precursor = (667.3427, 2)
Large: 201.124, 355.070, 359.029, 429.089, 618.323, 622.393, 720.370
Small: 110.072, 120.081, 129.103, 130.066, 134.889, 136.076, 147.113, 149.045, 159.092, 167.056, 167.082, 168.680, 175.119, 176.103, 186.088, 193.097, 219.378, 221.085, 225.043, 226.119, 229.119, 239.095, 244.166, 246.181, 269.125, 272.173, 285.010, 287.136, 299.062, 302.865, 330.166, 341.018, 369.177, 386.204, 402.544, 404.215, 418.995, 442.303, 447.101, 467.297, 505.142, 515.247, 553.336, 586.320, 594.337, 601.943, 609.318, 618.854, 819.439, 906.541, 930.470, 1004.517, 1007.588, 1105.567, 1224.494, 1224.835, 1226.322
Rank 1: DLTGQVPT[+79.9663]PVVK
Conf.: almost certain, 99%
PTMs: phosphorylation on T8
Elemental formula: C56H97N14O21P
Monoisotopic mass: 1332.6690 Da
Intensity explained: 29%
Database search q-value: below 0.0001
From protein: Microtubule-associated protein 1B (MAP1B, P46821)
Position in protein: 520-531
Precursor neutral mass: 1332.671 Da
Residues whose order the peaks leave open: D1-L2, G4-Q5, P7-T8, P9-V10
Fragment matches: 129.10 (y1-18) | 147.11 (y1) | 201.12 (a2) | 229.12 (b2) | 246.18 (y2) | 269.13 (int(TGQ-18)) | 287.14 (int(TGQ)) | 330.17 (b3) | 369.18 (b4-18) | 386.20 (int(TGQV)) | 442.30 (y4) | 515.25 (b5) | 622.39 (y6-98) | 720.37 (y6) | 819.44 (y7) | 906.54 (y9-98) | 930.47 (y8-17) | 1004.52 (y9) | 1007.59 (y10-98) | 1105.57 (y10)

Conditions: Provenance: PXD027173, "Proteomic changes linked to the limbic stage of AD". Sample origin: Homo sapiens. Recorded for this sample: material: brain tissue, entorhinal cortex; clinical group: Alzheimer's disease (Braak stage III-IV); extract: Fe(III)-IMAC phosphopeptide enrichment. Digestion was done with trypsin. Spectra were recorded on Q Exactive HF using HCD fragmentation.